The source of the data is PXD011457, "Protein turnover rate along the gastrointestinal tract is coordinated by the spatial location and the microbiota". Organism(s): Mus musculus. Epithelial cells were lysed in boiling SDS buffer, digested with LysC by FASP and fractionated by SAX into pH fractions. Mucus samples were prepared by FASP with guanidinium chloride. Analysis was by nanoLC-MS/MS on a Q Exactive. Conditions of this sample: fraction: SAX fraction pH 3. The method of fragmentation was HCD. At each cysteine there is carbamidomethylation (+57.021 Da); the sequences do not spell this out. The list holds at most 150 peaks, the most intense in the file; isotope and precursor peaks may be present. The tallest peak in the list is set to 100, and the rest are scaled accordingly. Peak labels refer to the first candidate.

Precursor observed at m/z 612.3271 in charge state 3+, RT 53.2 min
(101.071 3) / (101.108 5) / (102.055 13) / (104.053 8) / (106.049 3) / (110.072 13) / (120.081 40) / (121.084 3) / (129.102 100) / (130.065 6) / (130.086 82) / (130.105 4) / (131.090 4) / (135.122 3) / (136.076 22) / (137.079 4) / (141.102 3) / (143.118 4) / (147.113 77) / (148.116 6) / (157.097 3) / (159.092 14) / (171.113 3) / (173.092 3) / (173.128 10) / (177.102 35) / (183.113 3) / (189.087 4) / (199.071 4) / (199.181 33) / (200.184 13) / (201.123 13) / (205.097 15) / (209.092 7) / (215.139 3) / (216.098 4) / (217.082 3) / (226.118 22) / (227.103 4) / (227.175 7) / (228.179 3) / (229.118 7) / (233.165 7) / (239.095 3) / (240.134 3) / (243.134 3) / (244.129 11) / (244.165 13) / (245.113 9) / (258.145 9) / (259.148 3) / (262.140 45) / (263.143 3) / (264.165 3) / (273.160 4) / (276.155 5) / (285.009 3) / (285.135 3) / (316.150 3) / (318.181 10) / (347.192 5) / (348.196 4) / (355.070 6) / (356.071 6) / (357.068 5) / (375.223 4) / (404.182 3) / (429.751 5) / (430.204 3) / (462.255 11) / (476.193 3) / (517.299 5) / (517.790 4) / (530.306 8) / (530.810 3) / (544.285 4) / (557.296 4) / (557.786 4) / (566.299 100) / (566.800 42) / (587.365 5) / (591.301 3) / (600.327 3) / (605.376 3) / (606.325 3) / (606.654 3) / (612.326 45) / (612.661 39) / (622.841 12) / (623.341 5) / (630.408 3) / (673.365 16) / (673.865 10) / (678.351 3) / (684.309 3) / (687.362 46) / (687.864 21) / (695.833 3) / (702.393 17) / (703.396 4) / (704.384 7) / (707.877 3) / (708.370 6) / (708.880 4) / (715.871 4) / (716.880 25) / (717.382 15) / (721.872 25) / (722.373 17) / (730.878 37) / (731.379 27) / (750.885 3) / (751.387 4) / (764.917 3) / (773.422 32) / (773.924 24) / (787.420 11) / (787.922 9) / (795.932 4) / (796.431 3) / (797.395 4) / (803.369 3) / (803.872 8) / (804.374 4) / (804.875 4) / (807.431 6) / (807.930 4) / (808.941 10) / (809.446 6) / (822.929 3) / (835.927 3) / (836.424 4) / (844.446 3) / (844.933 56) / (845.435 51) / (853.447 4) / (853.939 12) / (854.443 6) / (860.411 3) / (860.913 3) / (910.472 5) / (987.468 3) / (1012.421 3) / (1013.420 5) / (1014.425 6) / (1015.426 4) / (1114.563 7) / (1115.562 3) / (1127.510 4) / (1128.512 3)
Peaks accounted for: y1 at 147.113 | y2 at 262.140 | y3 at 375.223 | y4 at 462.255 | y5 at 591.301 | y6 at 704.384 | b2 at 205.097 | b3 at 318.181 | b5 at 587.365 | b6 at 702.393 | b7(2+) at 429.751 | b10(2+) at 566.299 | b11(2+) at 622.841 | b12(2+) at 687.362 | b13(2+) at 730.878 | b14(2+) at 787.420 | b15(2+) at 844.933 | y1-18 at 129.102 | y1-17 at 130.086 | y2-18 at 244.129 | y2-17 at 245.113 | y13-17(2+) at 750.885 | y14-17(2+) at 807.431 | b10-17 at 1114.563 | b10-18(2+) at 557.296 | b10-17(2+) at 557.786 | b12-18(2+) at 678.351 | b13-18(2+) at 721.872 | b15-18(2+) at 835.927 | b15-17(2+) at 836.424 | a2 at 177.102 | parent-18(3+) at 606.325 | parent(3+) at 612.326 | int(SL-28) at 173.128 | int(SL-18) at 183.113 | int(TD-28) at 189.087 | int(TD-18) at 199.071 | int(LL-28) at 199.181 | int(SL) at 201.123 | int(LE-28) at 215.139 | int(TD) at 217.082 | int(LL) at 227.175 | int(DL) at 229.118 | int(LE) at 243.134 | int(SLD) at 316.150 | int(DRGT) at 430.204 | immonium K at 101.108 | immonium E at 102.055 | immonium F at 120.081 | immonium F+i at 121.084 | y1-18+i at 130.105 | y1-17+i at 131.090 | y1+i at 148.116 | y2+i at 263.143 | b10(2+)+i at 566.800 | parent-18(3+)+i at 606.654 | parent(3+)+i at 612.661 | b11(2+)+i at 623.341 | b12(2+)+i at 687.864 | b6+i at 703.396 | b13-18(2+)+i at 722.373 | b13(2+)+i at 731.379 | y13-17(2+)+i at 751.387 | b14(2+)+i at 787.922 | y14-17(2+)+i at 807.930 | b15(2+)+i at 845.435 | b10-17+i at 1115.562
Proposed peptide: GFLLRDRGTDLESLDK
Est. probability: 0.99
Also possible: none close
Theoretical neutral mass: 1833.9585 Da
Intensity explained: 70%
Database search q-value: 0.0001
Source protein: ATP-dependent zinc metalloprotease YME1L1 (Yme1l1, O88967)
Measured neutral mass: 1833.959 Da
Order taken from the database: G1-F2, L4-R5, G8-D10